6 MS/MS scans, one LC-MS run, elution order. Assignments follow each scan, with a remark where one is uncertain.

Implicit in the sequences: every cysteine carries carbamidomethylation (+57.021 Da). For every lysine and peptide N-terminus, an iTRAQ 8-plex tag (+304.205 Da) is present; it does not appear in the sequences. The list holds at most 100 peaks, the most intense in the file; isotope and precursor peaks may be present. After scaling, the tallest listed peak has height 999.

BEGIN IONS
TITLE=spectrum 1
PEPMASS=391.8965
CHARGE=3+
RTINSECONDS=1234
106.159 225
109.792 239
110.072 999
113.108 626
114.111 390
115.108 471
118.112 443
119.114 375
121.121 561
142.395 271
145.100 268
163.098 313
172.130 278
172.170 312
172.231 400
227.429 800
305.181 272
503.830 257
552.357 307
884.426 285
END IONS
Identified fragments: none
Candidate sequences: unknown

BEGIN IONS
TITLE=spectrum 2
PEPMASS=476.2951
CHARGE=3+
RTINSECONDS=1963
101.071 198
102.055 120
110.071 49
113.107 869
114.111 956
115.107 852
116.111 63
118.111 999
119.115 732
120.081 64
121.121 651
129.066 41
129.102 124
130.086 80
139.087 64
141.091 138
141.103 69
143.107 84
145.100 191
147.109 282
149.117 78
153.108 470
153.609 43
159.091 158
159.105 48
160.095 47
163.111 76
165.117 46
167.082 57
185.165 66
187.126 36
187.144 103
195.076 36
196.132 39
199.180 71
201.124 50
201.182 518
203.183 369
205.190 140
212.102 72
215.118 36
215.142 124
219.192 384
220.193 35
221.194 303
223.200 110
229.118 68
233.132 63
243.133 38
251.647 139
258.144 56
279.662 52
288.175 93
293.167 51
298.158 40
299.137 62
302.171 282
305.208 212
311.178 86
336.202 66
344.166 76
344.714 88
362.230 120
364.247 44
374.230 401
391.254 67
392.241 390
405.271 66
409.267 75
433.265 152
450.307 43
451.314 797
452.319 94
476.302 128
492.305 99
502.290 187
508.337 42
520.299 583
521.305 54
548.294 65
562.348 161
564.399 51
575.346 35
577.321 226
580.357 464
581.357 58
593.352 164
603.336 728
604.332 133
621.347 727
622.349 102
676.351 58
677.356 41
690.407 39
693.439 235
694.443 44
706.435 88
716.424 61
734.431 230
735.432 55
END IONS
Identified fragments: 451.31 -> y1, 580.36 -> y2, 693.44 -> y3, 392.24 -> b1, 520.30 -> b2, 621.35 -> b3, 734.43 -> b4, 562.35 -> y2-H2O, 502.29 -> b2-H2O, 603.34 -> b3-H2O, 716.42 -> b4-H2O, 364.25 -> a1, 492.31 -> a2, 593.35 -> a3, 706.44 -> a4, 101.07 -> immonium Q, 102.06 -> immonium E, 305.21 -> intact tag, 113.11 -> reporter ion, 114.11 -> reporter ion, 115.11 -> reporter ion, 116.11 -> reporter ion, 118.11 -> reporter ion, 119.12 -> reporter ion, 121.12 -> reporter ion, 452.32 -> y1 M+1, 521.31 -> b2 M+1, 581.36 -> y2 M+1, 622.35 -> b3 M+1, 694.44 -> y3 M+1, 735.43 -> b4 M+1
Candidate sequences:
1) SQTLLEK [90%]
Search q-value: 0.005

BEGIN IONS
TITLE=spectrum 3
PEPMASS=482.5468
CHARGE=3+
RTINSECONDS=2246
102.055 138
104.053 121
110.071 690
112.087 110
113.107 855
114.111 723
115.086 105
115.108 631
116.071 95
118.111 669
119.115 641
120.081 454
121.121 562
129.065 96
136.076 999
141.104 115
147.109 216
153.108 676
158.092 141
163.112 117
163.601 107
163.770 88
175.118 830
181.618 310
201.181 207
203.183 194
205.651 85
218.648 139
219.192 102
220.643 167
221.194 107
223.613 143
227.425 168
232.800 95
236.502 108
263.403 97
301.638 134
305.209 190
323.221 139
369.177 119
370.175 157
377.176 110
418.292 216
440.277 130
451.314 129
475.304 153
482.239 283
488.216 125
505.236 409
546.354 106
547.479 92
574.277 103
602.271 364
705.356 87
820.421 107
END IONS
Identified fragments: none
Candidate sequences: no reliable match

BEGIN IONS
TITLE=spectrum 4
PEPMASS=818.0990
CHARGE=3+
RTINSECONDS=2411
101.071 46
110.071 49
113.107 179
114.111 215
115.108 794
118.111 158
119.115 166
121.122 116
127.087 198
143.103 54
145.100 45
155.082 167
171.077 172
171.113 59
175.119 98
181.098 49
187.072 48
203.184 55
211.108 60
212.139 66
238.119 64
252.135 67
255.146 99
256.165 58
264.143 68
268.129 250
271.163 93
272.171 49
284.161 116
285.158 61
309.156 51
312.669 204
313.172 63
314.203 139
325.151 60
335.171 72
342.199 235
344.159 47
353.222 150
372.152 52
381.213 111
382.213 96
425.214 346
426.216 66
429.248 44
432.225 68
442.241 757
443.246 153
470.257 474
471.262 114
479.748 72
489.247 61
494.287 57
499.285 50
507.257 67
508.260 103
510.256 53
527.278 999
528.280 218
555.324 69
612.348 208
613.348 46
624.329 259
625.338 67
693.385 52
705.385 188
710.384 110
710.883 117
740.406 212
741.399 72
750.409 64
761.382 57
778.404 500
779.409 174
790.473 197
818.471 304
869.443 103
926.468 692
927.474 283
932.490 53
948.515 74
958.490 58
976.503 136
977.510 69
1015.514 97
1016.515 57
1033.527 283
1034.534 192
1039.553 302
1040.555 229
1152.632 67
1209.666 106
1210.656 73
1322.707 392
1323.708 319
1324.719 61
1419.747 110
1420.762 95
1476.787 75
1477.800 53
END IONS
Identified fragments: none
Candidate sequences: unidentified

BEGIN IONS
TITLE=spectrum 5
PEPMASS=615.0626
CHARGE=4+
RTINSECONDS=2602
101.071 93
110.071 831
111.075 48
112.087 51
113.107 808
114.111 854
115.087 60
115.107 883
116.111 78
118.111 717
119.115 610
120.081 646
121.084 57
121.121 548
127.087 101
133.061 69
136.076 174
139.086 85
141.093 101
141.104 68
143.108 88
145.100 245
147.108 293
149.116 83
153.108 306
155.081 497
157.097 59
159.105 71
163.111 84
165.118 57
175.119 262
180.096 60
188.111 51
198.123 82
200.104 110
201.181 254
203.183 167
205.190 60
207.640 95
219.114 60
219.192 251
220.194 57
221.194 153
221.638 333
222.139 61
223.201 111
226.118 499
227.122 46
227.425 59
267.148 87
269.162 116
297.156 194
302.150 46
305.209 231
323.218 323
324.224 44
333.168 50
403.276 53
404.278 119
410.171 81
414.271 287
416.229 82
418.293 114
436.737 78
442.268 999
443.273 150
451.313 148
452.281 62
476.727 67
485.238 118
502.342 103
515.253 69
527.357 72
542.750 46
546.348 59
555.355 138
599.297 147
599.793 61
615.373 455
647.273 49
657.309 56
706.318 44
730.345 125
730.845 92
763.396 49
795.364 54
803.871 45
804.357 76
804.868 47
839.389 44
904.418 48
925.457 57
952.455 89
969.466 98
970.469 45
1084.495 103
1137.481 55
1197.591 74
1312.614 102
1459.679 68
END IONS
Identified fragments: none
Candidate sequences: none found

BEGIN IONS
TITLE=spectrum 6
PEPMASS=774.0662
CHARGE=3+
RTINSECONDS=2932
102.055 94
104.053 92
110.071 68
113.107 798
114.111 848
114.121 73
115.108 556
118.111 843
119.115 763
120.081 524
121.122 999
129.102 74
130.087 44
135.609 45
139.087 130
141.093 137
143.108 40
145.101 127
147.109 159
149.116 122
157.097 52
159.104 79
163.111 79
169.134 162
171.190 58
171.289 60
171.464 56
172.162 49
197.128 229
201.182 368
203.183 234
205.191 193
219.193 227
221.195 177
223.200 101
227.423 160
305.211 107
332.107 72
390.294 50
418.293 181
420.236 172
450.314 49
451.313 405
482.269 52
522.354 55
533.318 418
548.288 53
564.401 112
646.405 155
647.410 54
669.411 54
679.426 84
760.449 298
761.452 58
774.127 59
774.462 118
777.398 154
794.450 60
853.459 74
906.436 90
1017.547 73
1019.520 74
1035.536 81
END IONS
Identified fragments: 451.31 -> y1, 564.40 -> y2, 679.43 -> y3, 794.45 -> y4, 418.29 -> b1, 533.32 -> b2, 646.41 -> b3, 760.45 -> b4, 1035.54 -> b7, 1017.55 -> b7-H2O, 390.29 -> a1, 332.11 -> int. TDD, 102.06 -> immonium E, 104.05 -> immonium M, 305.21 -> intact tag, 113.11 -> reporter ion, 114.11 -> reporter ion, 114.12 -> reporter ion, 115.11 -> reporter ion, 118.11 -> reporter ion, 119.12 -> reporter ion, 121.12 -> reporter ion, 647.41 -> b3 M+1, 761.45 -> b4 M+1
Candidate sequences:
1) IDINMSGFNETDDLK [98%]
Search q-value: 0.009

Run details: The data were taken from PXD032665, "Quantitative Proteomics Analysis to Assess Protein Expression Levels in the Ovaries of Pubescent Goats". Sample organism: Capra hircus. Sample conditions: strain: Anhui white goat; material: ovary; itraq mix: prepubertal and pubertal ovaries. Proteolysis: trypsin. Source instrument: Q Exactive HF.